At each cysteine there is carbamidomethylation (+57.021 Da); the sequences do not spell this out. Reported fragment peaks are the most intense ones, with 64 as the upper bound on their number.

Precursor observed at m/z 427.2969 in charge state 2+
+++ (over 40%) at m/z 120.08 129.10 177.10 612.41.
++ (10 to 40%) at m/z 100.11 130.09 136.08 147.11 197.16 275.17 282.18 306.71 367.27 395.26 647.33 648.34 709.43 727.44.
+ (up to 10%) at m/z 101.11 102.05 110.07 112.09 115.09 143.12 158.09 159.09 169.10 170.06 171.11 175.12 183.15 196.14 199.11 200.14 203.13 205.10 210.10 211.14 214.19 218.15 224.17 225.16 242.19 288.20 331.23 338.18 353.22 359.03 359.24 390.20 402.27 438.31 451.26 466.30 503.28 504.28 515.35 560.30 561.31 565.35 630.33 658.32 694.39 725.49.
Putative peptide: KLPLAIAK, 99%
Theoretical neutral mass: 852.5797 Da
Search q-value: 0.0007
Measured neutral mass: 852.579 Da
What each peak is: y1 at 147.11, y2 at 218.15, y3 at 331.23, y4 at 402.27, y5 at 515.35, y6 at 612.41, y6²⁺ at 306.71, y7 at 725.49, b2 at 242.19, y1-H2O at 129.10, y1-NH3 at 130.09, y2-H2O at 200.14, b2-H2O at 224.17, b2-NH3 at 225.16, a1 at 101.11, a2 at 214.19, PLA internal at 282.18, LPLA internal at 395.26, PLAIA internal at 466.30
Looks chimeric with: GFSGLDGAK (2+), giving b2 at 205.10, y3 at 275.17, y4 at 390.20, y5 at 503.28, y6 at 560.30, y7 at 647.33

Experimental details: Peptides were produced with trypsin as the protease. Instrument | Q Exactive HF-X.